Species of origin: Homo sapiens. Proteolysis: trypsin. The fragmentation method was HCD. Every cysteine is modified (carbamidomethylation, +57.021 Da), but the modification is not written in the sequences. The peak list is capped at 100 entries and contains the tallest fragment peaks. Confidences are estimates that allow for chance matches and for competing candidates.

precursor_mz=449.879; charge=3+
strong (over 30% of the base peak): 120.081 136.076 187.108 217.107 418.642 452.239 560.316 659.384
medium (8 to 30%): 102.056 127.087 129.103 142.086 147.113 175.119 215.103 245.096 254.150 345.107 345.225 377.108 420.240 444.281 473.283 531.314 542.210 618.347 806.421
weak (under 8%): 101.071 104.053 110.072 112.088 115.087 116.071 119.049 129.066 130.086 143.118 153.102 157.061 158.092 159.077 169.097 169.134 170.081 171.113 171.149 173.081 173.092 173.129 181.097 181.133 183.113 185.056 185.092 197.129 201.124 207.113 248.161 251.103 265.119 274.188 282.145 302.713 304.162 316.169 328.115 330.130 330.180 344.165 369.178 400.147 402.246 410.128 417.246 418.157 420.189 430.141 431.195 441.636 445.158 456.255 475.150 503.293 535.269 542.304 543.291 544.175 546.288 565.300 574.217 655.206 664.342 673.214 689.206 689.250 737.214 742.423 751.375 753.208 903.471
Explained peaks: {"y1 +R": 175.119, "y3 +GL": 345.225, "y4 +Q": 473.283, "y5 +S": 560.316, "y6 +V": 659.384, "y7 +M[Oxidation]": 806.421, "y8 +P": 903.471, "y8^2": 452.239, "b2 +DV": 215.103, "b3 +D": 330.130, "b4 +D": 445.158, "b5 +P": 542.210, "b6 +M[Oxidation]": 689.250, "y1-17": 158.092, "y4-17": 456.255, "y5-18": 542.304, "y5-17": 543.291, "y7-64": 742.423, "y8-64^2": 420.240, "a2": 187.108, "internal DDP": 328.115, "internal PM[Oxidation]V": 344.165, "internal PM[Oxidation]VS": 431.195, "internal DDPM[Oxidation]": 475.150, "Imm-Q": 101.071, "Imm-M": 104.053, "Imm-R-17": 112.088}
Assignment: DVDDPM[Oxidation]VSQGLR (0.99)
Calculated monoisotopic mass: 1346.6136 Da
Intensity explained: 44%
Source protein: Alpha-2-macroglobulin-like protein 1 (A2ML1, A8K2U0)
Residues: 1111-1122